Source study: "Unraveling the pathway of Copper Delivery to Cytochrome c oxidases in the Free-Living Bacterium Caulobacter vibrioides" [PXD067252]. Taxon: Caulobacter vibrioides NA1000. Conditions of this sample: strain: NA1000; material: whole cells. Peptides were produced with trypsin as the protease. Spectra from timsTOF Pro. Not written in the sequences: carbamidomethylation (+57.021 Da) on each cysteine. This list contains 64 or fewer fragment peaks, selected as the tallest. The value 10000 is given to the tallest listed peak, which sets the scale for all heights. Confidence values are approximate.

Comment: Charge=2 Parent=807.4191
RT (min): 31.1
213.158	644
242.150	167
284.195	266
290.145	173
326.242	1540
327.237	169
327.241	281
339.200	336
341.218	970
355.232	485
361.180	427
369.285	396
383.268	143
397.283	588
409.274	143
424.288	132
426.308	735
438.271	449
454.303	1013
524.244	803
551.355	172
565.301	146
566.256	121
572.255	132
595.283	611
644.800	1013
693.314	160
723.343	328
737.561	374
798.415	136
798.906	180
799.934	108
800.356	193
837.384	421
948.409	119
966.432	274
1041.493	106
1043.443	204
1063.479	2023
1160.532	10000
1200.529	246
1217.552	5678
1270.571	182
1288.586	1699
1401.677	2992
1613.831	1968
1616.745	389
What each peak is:
- 213.158: b_2
- 242.150: int IAG
- 284.195: int VIA
- 290.145: y_2
- 326.242: b_3
- 339.200: int IAGP
- 341.218: int VIAG
- 361.180: y_3
- 369.285: a_4
- 397.283: b_4
- 426.308: a_5
- 454.303: b_5
- 524.244: y_4
- 551.355: b_6
- 566.256: int PPENQ
- 572.255: y_10-NH3 2+
- 595.283: y_5
- 644.800: y_12 2+
- 723.343: y_6
- 798.415: parent-H2O 2+
- 798.906: parent-NH3 2+
- 837.384: y_7
- 948.409: y_8-H2O
- 966.432: y_8
- 1063.479: y_9
- 1160.532: y_10
- 1200.529: y_11-NH3
- 1217.552: y_11
- 1270.571: y_12-H2O
- 1288.586: y_12
- 1401.677: y_13
- 1613.831: parent
Peptide: LVIAGPPENQAYADR
Estimated confidence: confident
Calculated monoisotopic mass: 1612.8209 Da; Mass error: +1.7 ppm; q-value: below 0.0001; Source protein: Glycosyltransferase (CCNA_01066, A0A0H3C6E6); Location: 202-216; Taxon: Caulobacter vibrioides; Observed mass: 1612.824 Da; Residues the ladder does not order: L1-V2, D14-R15